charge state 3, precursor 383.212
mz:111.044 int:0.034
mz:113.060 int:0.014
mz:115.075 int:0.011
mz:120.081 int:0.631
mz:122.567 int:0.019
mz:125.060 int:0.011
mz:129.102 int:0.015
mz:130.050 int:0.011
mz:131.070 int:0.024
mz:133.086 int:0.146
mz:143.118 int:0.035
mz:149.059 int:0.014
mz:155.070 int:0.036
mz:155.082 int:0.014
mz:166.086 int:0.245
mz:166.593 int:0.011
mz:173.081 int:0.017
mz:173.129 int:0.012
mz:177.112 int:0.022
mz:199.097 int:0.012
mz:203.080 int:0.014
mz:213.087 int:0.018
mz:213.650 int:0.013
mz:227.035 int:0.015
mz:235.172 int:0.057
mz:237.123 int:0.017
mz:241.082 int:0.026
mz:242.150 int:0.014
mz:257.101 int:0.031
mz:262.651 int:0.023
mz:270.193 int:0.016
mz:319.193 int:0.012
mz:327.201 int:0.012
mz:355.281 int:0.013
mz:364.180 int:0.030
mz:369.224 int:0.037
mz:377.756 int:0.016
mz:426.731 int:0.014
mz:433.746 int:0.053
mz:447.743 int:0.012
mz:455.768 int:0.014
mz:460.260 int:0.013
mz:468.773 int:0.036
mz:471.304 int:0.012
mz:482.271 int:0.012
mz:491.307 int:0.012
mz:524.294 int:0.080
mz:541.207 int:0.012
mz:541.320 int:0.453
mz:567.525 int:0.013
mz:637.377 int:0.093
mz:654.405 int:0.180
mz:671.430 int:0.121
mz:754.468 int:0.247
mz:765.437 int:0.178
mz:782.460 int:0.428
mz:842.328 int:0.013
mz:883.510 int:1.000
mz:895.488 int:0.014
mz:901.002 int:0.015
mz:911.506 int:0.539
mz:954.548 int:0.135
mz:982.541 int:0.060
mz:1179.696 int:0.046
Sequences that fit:
1. RLRDLQEAF - 0.99
Monoisotopic mass: 1146.6146 Da | Matched intensity: 80% | Backbone bonds with an ion: 7 of 8 | Organism: Homo sapiens
Fragment ions: 120.081 immonium F; 166.086 y1; 213.650 b3²⁺; 237.123 y2; 242.150 int. LQ; 262.651 b4-NH3²⁺; 270.193 b2; 319.193 b5-NH3²⁺; 447.743 b7-NH3²⁺; 524.294 b4-NH3; 541.320 b4; 637.377 b5-NH3; 654.405 b5; 754.468 a6; 765.437 b6-NH3; 782.460 b6; 883.510 a7; 911.506 b7; 954.548 a8; 982.541 b8

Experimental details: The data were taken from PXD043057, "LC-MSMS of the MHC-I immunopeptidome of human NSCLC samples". Species sampled: Homo sapiens. The sample: material: lung tumor tissue; clinical group: non-small cell lung carcinoma; extract: MHC class I immunoprecipitation (W6/32), eluted peptides. Was there a digestion step? No, the peptides were measured without protease treatment. Instrument of acquisition: orbitrap.